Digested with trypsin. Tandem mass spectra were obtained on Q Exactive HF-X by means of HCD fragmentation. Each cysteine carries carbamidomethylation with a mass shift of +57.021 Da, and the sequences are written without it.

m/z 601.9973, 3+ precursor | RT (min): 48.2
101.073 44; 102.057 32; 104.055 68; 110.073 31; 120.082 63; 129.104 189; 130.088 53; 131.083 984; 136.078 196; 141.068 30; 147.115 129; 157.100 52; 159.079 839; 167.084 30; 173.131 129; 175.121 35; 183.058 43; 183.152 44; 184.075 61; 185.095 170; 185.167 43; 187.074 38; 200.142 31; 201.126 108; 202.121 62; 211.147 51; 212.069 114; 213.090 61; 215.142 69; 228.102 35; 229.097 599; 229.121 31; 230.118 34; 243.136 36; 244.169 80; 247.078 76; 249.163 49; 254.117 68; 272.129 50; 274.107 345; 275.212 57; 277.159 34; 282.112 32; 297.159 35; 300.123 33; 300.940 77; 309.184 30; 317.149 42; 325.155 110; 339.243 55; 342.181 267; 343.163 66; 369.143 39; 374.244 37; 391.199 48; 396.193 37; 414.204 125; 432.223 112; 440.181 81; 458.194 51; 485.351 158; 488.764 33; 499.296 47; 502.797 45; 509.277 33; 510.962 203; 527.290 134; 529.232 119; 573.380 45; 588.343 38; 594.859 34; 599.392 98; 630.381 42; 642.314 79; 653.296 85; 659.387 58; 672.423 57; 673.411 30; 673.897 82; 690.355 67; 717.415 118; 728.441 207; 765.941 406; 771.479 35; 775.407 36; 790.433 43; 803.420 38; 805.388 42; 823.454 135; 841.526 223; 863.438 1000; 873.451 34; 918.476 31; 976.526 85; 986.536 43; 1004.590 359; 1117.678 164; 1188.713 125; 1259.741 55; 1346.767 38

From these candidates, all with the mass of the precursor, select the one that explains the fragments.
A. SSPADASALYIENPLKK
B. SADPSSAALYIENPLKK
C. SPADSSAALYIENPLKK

The answer is B. Totals of matched b and y ions: 17 for A, 20 for B and 18 for C.

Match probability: 99%
Marked peaks: 147.12 (y1); 275.21 (y2); 485.35 (y4); 599.39 (y5); 728.44 (y6); 841.53 (y7); 1004.59 (y8); 502.80 (y8++); 1117.68 (y9); 1188.71 (y10); 594.86 (y10++); 1259.74 (y11); 630.38 (y11++); 673.90 (y12++); 717.42 (y13++); 765.94 (y14++); 510.96 (y14+++); 823.45 (y15++); 159.08 (b2); 274.11 (b3); 458.19 (b5); 129.10 (y1-H2O); 130.09 (y1-NH3); 141.07 (b2-H2O); 440.18 (b5-H2O); 131.08 (a2); 157.10 (internal-PS-CO); 167.08 (internal-PS-H2O); 183.15 (internal-PL-CO); 185.10 (internal-PS); 187.07 (internal-AD); 211.15 (internal-PL); 213.09 (internal-DP); 215.14 (internal-IE-CO); 230.12 (internal-SAA); 243.14 (internal-IE); 249.16 (internal-LY-CO); 254.12 (internal-PSS-H2O); 272.13 (internal-PSS); 277.16 (internal-LY); 282.11 (internal-DPS-H2O); 300.12 (internal-DPS); 317.15 (internal-SSAA); 339.24 (internal-PLK); 343.16 (internal-PSSA); 414.20 (internal-PSSAA); 527.29 (internal-PSSAAL); 102.06 (immonium E); 136.08 (immonium Y)
Looks chimeric with: NNLPIFDESR (2+), giving 175.12 (y1); 229.10 (b2); 342.18 (b3); 391.20 (y3); 653.30 (y5); 863.44 (y7); 976.53 (y8)